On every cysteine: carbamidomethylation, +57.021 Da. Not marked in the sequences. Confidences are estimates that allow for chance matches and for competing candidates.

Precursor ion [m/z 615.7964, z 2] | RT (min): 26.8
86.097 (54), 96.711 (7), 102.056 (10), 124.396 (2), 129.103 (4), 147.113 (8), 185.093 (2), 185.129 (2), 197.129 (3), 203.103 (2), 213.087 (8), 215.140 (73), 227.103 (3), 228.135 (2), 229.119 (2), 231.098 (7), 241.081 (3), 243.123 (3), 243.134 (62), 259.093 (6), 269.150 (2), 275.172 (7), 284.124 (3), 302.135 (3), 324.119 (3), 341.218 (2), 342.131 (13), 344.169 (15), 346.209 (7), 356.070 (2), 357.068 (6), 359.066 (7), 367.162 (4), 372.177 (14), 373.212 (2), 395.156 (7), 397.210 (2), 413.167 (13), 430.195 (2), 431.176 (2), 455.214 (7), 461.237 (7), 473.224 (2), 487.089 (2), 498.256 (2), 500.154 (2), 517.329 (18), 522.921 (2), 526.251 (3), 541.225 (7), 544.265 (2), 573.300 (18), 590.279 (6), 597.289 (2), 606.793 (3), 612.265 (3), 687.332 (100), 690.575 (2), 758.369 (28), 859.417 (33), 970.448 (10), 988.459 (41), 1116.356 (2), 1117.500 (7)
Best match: LEETAPEDAQK
How sure: 0.99
Alternatives: none found
Calculated mass: 1229.5776 Da
Organism: Homo sapiens
Neutral mass: 1229.578 Da
Order taken from the database: none
Identified fragments: y1 = 147.113, y2 = 275.172, y3 = 346.209, y4 = 461.237, y5 = 590.279, y6 = 687.332, y6^2 = 344.169, y7 = 758.369, y8 = 859.417, y9 = 988.459, y10 = 1117.500, b2 = 243.134, b3 = 372.177, b4 = 473.224, b5 = 544.265, y1-H2O = 129.103, y9-H2O = 970.448, b4-H2O = 455.214, b5-H2O = 526.251, a2 = 215.140, precursor-H2O^2 = 606.793, int(ET-CO) = 203.103, int(ET-H2O) = 213.087, int(PE) = 227.103, int(ET) = 231.098, int(EE-H2O) = 241.081, int(EE) = 259.093, int(ETA-H2O) = 284.124, int(ETA) = 302.135, int(PED-H2O) = 324.119, int(PED) = 342.131, int(APED) = 413.167, int(EETA) = 431.176, int(PEDAQ) = 541.225, imm(L/I) = 86.097, imm(E) = 102.056

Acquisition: The biological source of the sample is Homo sapiens. Sample details: strain: U2OS; material: cells; time: 2 h; extract: TiO2 phosphopeptide enrichment; method: SILAC; Q Exactive; fraction: TiO2 round 2, SCX fraction 01. Peptides were fragmented with HCD.